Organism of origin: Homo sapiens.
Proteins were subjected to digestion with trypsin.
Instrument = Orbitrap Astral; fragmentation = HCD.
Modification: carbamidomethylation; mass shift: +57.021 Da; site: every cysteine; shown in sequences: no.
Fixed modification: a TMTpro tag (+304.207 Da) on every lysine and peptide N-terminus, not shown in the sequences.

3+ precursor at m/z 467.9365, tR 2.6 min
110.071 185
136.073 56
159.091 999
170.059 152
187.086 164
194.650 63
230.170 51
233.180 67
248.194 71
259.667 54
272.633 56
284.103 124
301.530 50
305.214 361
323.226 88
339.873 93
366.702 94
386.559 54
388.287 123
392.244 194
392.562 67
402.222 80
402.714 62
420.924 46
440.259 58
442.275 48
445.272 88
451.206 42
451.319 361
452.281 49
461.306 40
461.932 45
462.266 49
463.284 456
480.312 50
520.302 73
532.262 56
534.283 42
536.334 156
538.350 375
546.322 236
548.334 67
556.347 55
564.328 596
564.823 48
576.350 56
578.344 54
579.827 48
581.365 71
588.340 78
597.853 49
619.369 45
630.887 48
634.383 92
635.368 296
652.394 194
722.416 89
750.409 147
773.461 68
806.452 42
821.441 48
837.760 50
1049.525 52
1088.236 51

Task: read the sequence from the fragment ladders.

Precursor (3+) at m/z 467.9365: neutral mass 1400.788 Da.

y ladder from the C-terminus, baseline water + proton = 19.018:
y1 451.319: +432.301 = K(+304.21)
y2 538.350: +87.031 = S
y3 652.394: +114.044 = N
The gap from the last y ion to the whole peptide (MH+) is 749.40, which corresponds to a stretch of undetermined residues

Stepping through the b ions from the N-terminus, beginning from a proton (1.007):
b1 392.244: +391.237 = S with the terminal +304.21
b2 463.284: +71.040 = A
b3 564.328: +101.044 = T
b4 750.409: +186.081 = W
Interval from the last b ion to the full peptide (MH+ less H2O): 633.38 = a stretch of undetermined residues

It matches SATWNSK, which is 1400.791 Da by calculation.

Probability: 99%
What each peak is: 159.091 (immonium W), 305.214 (cleaved tag), 392.244 (b1), 445.272 (b2-H2O), 451.319 (y1), 461.932 (parent-H2O+++), 462.266 (parent-NH3+++), 463.284 (b2), 536.334 (a3), 538.350 (y2), 546.322 (b3-H2O), 564.328 (b3), 634.383 (y3-H2O), 635.368 (y3-NH3), 652.394 (y3), 722.416 (a4), 750.409 (b4), 821.441 (y4-NH3)